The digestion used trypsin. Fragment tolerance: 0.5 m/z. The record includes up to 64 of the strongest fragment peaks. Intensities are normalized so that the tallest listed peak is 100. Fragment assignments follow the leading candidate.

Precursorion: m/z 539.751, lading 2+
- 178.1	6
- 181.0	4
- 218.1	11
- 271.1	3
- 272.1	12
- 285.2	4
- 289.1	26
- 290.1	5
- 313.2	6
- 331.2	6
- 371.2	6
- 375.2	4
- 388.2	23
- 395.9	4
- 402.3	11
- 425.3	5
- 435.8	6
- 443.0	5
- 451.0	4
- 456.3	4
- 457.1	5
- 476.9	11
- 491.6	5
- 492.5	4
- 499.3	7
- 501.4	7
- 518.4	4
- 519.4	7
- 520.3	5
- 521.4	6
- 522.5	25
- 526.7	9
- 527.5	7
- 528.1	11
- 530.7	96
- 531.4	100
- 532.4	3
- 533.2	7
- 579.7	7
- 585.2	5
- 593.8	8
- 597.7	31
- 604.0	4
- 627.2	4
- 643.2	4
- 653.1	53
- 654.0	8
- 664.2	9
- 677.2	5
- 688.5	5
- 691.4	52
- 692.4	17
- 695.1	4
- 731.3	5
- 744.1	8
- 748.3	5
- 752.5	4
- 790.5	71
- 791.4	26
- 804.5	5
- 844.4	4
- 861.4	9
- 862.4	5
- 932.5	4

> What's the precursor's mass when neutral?
Taking the proton mass 1.00728 off the m/z and then multiplying by 2 gives 1077.487 Da.

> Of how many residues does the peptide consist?
It has 9 residues.

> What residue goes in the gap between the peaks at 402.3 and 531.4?
The gap comes to 129.1. The residue that fits is glutamate (E), residue mass 129.0.

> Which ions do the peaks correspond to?
218.1 = y2, 331.2 = y3, 402.3 = y4, 531.4 = y5, 691.4 = y6, 790.5 = y7, 289.1 = b2, 388.2 = b3, 748.3 = b6, 861.4 = b7, 932.5 = b8, 313.2 = y3-18, 271.1 = b2-18, 272.1 = b2-17, 371.2 = b3-17, 731.3 = b6-17, 844.4 = b7-17, 530.7 = precursor-18^2, 532.4 = y5 isotope, 692.4 = y6 isotope, 791.4 = y7 isotope, 862.4 = b7 isotope

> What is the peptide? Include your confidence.
C(+57.02)QVC(+57.02)EAIAK (near certain, 99%)

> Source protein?
Saposin B-type domain-containing protein (CHLRE_03g151700v5, A8J2L8), residues 45 to 53.

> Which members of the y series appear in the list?
y2, y3, y4, y5, y6 and y7.